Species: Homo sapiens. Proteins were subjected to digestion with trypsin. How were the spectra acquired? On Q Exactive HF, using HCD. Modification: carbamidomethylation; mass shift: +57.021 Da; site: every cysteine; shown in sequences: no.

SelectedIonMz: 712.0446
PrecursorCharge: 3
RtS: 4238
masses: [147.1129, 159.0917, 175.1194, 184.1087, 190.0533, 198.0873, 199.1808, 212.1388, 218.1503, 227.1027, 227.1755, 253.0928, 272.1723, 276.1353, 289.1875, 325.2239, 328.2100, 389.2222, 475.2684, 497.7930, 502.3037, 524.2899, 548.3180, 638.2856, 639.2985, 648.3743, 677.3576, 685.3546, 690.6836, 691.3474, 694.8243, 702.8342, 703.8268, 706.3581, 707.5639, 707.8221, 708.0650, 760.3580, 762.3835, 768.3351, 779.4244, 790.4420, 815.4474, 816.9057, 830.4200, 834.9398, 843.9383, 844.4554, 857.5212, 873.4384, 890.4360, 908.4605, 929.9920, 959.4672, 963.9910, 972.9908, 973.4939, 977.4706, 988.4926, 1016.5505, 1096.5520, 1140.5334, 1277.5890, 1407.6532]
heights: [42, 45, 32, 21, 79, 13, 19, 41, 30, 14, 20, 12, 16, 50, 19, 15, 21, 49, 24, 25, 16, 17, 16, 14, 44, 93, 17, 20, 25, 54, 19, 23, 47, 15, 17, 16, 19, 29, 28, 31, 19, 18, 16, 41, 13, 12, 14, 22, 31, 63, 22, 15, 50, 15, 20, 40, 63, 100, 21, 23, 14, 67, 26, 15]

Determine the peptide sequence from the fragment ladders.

Charge 3+ and m/z 712.0446 put the neutral mass of the precursor at 2133.112 Da.

y series, read from the C-terminus, beginning at water plus a proton (19.018):
y1 147.1129: +128.0951 = K
y2 218.1503: +71.0374 = A
y3 289.1875: +71.0372 = A
y4 475.2684: +186.0809 = W
y6 691.3474: +216.0790 = a mass that would fit D + T, or E + S
y7 762.3835: +71.0361 = A
y8 890.4360: +128.0525 = Q
y9 977.4706: +87.0346 = S
y10 1140.5334: +163.0628 = Y
y11 1277.5890: +137.0556 = H
Step from the final y ion to the whole peptide (MH+): 856.53 = an unassigned stretch

b series | from N-terminus | start H+ (1.007):
b2 276.1353: +275.1280 = a mass that would fit F + Q, or K + M(+15.99)
b3 389.2222: +113.0869 = L/I
b4 502.3037: +113.0815 = L/I
b(n) 857.5212: +355.2175 = an unassigned stretch

Together the steps give [gap 275.1280]LL[gap 355.2175]HYSQA[gap 216.0790]WAAK, with each open stretch written as its mass. Leu and Ile weigh the same, so both are written L.

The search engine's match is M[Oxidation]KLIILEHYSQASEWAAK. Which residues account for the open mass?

- M[Oxidation]K: calculated 275.130, observed 275.1280
- ILE: calculated 355.211, observed 355.2175
- SE: calculated 216.075, observed 216.0790
Peptide mass: 2133.093 Da (calculated).

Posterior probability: 99%
Labelled peaks: 147.1129 [y1], 159.0917 [imm(W)], 199.1808 [internal LI-28], 212.1388 [b2-64], 218.1503 [y2], 227.1755 [internal LI], 276.1353 [b2], 289.1875 [y3], 325.2239 [b3-64], 389.2222 [b3], 475.2684 [y4], 497.7930 [b8^2+], 502.3037 [b4], 639.2985 [y11^2+], 691.3474 [y6], 694.8243 [y12-18^2+], 703.8268 [y12^2+], 706.3581 [prec-17^3+], 760.3580 [y13^2+], 762.3835 [y7], 816.9057 [y14^2+], 830.4200 [b14^2+], 857.5212 [b7], 873.4384 [y15^2+], 890.4360 [y8], 929.9920 [y16^2+], 959.4672 [y9-18], 977.4706 [y9], 1140.5334 [y10], 1277.5890 [y11]